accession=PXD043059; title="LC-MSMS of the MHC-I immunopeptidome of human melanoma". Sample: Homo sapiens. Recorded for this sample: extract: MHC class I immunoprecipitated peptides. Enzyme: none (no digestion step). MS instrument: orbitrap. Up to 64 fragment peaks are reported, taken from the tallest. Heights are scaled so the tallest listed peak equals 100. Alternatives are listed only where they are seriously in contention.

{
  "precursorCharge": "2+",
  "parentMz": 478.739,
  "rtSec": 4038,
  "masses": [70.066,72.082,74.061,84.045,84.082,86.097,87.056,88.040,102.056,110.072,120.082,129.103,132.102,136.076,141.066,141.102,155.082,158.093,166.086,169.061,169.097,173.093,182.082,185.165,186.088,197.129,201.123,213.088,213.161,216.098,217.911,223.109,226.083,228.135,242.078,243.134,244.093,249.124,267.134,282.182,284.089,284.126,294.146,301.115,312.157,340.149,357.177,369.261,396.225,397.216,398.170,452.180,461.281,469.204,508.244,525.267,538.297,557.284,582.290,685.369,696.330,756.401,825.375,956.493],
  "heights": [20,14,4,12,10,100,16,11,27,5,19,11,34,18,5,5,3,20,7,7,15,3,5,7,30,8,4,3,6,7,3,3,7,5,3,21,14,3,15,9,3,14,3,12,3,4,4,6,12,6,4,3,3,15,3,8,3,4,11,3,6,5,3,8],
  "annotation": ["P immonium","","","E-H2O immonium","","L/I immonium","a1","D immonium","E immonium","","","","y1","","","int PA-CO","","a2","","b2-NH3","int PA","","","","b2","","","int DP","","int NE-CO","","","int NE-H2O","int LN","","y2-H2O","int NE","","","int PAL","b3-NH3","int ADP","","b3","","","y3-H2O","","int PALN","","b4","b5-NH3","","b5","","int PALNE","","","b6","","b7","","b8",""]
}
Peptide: NADPALNEL
Match confidence: secure, 99%
Also possible: -
PTMs: none
Formula: C40H65N11O16
Theoretical neutral mass: 955.4611 Da
Backbone bonds with an ion: 7 of 8
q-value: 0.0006
Observed mass: 955.463 Da
Order not shown by the fragments: N1-A2